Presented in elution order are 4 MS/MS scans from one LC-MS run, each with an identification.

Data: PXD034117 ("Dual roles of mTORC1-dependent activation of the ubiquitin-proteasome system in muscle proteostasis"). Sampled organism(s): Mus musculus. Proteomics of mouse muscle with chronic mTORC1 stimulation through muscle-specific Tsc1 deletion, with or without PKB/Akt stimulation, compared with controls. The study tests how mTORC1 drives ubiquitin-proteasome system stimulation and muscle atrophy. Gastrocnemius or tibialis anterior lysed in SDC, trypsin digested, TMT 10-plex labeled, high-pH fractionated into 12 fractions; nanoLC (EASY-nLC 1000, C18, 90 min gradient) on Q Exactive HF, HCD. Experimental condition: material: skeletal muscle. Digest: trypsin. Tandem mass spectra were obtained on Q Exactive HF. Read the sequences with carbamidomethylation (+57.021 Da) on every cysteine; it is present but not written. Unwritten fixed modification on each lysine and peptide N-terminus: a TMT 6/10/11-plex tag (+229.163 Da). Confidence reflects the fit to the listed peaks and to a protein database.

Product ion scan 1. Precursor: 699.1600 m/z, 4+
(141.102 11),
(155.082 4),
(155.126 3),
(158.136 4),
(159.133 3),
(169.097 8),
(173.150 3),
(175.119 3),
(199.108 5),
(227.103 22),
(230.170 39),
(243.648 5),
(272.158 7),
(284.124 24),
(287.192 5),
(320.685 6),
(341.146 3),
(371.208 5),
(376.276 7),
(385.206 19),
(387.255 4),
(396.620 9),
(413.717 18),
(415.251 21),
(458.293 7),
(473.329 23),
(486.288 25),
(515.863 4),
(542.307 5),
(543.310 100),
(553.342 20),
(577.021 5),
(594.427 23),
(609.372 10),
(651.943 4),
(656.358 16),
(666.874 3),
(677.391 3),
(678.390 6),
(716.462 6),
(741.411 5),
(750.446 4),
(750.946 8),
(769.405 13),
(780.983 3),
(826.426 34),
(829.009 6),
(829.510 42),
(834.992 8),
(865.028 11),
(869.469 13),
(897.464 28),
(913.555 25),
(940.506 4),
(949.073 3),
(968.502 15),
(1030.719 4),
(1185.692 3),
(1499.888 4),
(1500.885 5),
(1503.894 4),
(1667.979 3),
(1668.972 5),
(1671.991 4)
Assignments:
376.276  y1 +K
473.329  y2 +P
594.427  y4(2+) +KK
396.620  y4(3+)
651.943  y5(2+) +D
716.462  y6(2+) +E
780.983  y7(2+) +E
829.510  y8(2+) +P
553.342  y8(3+)
865.028  y9(2+) +A
577.021  y9(3+)
913.555  y10(2+) +P
609.372  y10(3+)
949.073  y11(2+) +A
287.192  b1 +G
415.251  b2 +Q
486.288  b3 +A
543.310  b4 +G
769.405  b6 +PE
826.426  b7 +G
897.464  b8 +A
968.502  b9 +A
387.255  a2
458.293  a3
741.411  a6
869.469  a8
940.506  a9
141.102  int. AP-CO
155.082  int. GP
169.097  int. AP
199.108  int. PE-CO
227.103  int. PE
284.124  int. GPE
341.146  int. GPEG
1185.692  int. PEEDKK
230.170  intact tag
Match: GQAGPEGAAPAPEEDKKPK (99%)
Theoretical neutral mass: 2792.5844 Da
Backbone bonds with an ion: 16 of 18
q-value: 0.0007
Protein: Hypoxia up-regulated protein 1 (Hyou1, Q9JKR6)
Organism: Mus musculus
Precursor neutral mass: 2792.611 Da

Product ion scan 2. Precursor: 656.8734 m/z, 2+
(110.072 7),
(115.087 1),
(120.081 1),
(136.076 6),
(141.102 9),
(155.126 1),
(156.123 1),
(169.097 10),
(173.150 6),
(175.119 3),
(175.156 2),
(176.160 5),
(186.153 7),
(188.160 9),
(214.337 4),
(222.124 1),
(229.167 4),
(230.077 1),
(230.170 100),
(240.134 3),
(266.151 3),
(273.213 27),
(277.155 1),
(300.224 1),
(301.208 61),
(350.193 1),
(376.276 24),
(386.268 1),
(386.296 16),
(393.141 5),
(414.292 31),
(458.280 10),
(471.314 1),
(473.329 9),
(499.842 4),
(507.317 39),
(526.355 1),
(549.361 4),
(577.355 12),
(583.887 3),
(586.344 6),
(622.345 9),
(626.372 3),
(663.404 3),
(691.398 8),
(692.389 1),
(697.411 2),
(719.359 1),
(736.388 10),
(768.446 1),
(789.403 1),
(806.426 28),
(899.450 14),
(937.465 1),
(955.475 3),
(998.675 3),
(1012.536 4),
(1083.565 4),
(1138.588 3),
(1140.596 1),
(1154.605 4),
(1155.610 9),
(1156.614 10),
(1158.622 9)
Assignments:
376.276  y1 +K
507.317  y2 +M
622.345  y3 +N[+0.9840]
736.388  y4 +N
899.450  y5 +Y
1012.536  y6 +I
301.208  b1 +A
414.292  b2 +I
577.355  b3 +Y
691.398  b4 +N
806.426  b5 +N[+0.9840]
937.465  b6 +M
719.359  y4-NH3
789.403  b5-NH3
273.213  a1
386.296  a2
549.361  a3
663.404  a4
230.077  int. NN[+0.9840]
277.155  int. IY
393.141  int. YNN[+0.9840]
136.076  imm. Y
230.170  intact tag
Match: AIYNN[+0.9840]MK (99%)
Theoretical neutral mass: 1311.7263 Da
Backbone bonds with an ion: 6 of 6
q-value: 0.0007
Precursor neutral mass: 1311.732 Da

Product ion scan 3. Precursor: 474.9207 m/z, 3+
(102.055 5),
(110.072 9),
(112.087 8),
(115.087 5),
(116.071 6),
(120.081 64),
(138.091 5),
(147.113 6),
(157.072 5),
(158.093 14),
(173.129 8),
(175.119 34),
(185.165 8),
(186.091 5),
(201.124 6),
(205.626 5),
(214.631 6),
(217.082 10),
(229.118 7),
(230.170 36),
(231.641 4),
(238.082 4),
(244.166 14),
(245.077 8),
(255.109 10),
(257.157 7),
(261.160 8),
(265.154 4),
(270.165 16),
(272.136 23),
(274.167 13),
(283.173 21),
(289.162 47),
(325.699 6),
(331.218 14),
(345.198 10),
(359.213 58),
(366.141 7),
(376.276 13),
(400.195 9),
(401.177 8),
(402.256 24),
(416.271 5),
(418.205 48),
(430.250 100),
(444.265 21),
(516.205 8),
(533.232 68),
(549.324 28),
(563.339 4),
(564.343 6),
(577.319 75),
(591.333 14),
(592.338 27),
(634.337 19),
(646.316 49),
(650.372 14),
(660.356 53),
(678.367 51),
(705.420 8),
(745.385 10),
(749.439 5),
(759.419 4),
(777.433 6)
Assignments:
175.119  y1 +R
289.162  y2 +N
418.205  y3 +Q[+0.9840]
533.232  y4 +D
646.316  y5 +I
745.385  y6 +V
359.213  b1 +E
430.250  b2 +A
577.319  b3 +F
678.367  b4 +T
777.433  b5 +V
158.093  y1-NH3
272.136  y2-NH3
400.195  y3-H2O
401.177  y3-NH3
516.205  y4-NH3
660.356  b4-H2O
759.419  b5-H2O
331.218  a1
402.256  a2
549.324  a3
650.372  a4
749.439  a5
173.129  int. TV-CO
201.124  int. TV
217.082  int. DQ[+0.9840]-CO
229.118  int. ID
245.077  int. DQ[+0.9840]
102.055  imm. E
112.087  imm. R-NH3
120.081  imm. F
230.170  intact tag
Match: EAFTVIDQ[+0.9840]NR (95%)
Theoretical neutral mass: 1421.7353 Da
Backbone bonds with an ion: 9 of 9
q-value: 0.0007
Precursor neutral mass: 1421.740 Da

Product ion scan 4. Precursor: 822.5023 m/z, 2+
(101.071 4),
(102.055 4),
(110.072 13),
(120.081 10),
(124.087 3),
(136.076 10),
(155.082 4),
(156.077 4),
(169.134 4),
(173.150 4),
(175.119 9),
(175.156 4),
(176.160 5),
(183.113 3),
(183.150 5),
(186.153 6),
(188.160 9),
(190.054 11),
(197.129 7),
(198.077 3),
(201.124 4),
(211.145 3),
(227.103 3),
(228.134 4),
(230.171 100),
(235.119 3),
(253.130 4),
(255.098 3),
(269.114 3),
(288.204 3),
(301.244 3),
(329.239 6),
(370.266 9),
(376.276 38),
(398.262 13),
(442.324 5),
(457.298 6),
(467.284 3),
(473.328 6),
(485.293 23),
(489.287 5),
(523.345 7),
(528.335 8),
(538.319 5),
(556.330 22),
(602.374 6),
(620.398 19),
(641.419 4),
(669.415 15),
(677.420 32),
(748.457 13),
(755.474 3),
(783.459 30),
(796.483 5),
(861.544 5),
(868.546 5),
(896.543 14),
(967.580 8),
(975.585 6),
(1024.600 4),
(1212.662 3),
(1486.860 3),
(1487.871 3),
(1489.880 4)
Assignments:
376.276  y1 +K
523.345  y2 +F
620.398  y3 +P
677.420  y4 +G
748.457  y5 +A
861.544  y6 +L
975.585  y7 +N
398.262  b2 +PA
485.293  b3 +S
556.330  b4 +A
669.415  b5 +L
783.459  b6 +N
896.543  b7 +L
967.580  b8 +A
1024.600  b9 +G
467.284  b3-H2O
538.319  b4-H2O
370.266  a2
457.298  a3
528.335  a4
641.419  a5
868.546  a7
155.082  int. GP
228.134  int. LN
120.081  imm. F
230.171  intact tag
Match: PASALNLAGPFK (99%)
Theoretical neutral mass: 1642.9812 Da
Backbone bonds with an ion: 10 of 11
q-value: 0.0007
Protein: Synaptopodin-2 (Synpo2, Q91YE8)
Organism: Mus musculus
Precursor neutral mass: 1642.990 Da